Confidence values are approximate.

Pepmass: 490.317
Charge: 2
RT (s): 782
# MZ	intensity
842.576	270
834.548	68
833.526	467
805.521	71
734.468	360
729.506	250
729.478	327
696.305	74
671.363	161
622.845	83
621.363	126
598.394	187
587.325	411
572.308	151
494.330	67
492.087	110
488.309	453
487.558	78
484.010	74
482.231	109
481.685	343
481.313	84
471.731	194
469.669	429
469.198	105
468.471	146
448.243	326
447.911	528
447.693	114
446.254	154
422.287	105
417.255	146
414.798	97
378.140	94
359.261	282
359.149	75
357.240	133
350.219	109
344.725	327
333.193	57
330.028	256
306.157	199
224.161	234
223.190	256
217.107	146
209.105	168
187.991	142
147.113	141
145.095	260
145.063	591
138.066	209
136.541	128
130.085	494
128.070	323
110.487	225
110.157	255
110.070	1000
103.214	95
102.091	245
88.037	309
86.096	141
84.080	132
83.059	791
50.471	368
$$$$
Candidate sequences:
- HLLKEIVK (0.98)
Modified residues: none; Molecular formula: C46H82N12O11; Explained intensity: 30%; Cleavages seen: 6 of 7; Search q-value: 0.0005; From protein: Insulin like 6 (INSL6, A0A9L0TE83); Location: 36-43; Taxon: Equus caballus; Stretches of unproven order: L3-K4
Explained peaks: 110.070 is Imm-H; 130.085 is y1-NH3; 833.526 is b7; 488.309 is y4; 734.468 is b6; 729.478 is y6; 359.261 is y3; 842.576 is y7; 598.394 is y5-H2O; 147.113 is y1; 86.096 is Imm-L/I; 84.080 is Imm-K-NH3; 621.363 is b5; 481.313 is parent-H2O 2+

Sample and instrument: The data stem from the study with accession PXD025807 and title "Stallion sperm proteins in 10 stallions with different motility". Sample source (organism): Equus caballus. Sample conditions: material: spermatozoa; method: reversed-phase UHPLC, positive ESI, Q-TOF, auto MS/MS, label-free. Digested with trypsin. The fragments were produced by CID.